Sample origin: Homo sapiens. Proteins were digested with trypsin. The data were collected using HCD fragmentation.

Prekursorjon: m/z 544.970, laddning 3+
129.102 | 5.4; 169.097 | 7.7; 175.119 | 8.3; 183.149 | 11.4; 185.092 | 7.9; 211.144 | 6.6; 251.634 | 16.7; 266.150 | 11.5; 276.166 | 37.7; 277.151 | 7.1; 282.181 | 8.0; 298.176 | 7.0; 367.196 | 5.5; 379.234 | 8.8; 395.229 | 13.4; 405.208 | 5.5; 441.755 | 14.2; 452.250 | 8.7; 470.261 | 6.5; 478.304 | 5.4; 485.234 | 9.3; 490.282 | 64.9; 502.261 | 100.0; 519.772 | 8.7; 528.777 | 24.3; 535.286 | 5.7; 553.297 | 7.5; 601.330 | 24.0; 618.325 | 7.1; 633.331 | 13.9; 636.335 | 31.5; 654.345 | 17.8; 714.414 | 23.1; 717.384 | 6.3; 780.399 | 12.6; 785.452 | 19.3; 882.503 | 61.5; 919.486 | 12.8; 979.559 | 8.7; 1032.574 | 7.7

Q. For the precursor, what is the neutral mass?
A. Evaluating 3 × (m/z − 1.00728) gives 1631.888 Da.

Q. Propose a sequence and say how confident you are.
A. PSPISATPPALVPETR
Probability: 99%

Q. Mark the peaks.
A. {"169.10": "internal PA", "175.12": "y1", "183.15": "internal PI-CO", "185.09": "b2", "211.14": "internal PI", "251.63": "y4(2+)", "266.15": "internal PPA", "276.17": "y2", "282.18": "internal PAL", "298.18": "internal SPI", "367.20": "internal ATPP", "379.23": "internal PPAL", "395.23": "b4", "405.21": "y3", "441.76": "y8(2+)", "470.26": "internal PISAT", "478.30": "internal PPALV", "485.23": "y4-NH3", "490.28": "y9(2+)", "502.26": "y4", "535.29": "b6-H2O", "553.30": "b6", "601.33": "y5", "636.34": "b7-H2O", "654.35": "b7", "714.41": "y6", "785.45": "y7", "882.50": "y8", "919.49": "b10", "979.56": "y9", "1032.57": "b11"}

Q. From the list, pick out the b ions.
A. b2, b4, b6, b7, b10 and b11.

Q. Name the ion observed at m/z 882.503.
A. Peak at m/z 882.503, assigned y8: the last 8 residues (PALVPETR), charge 1+.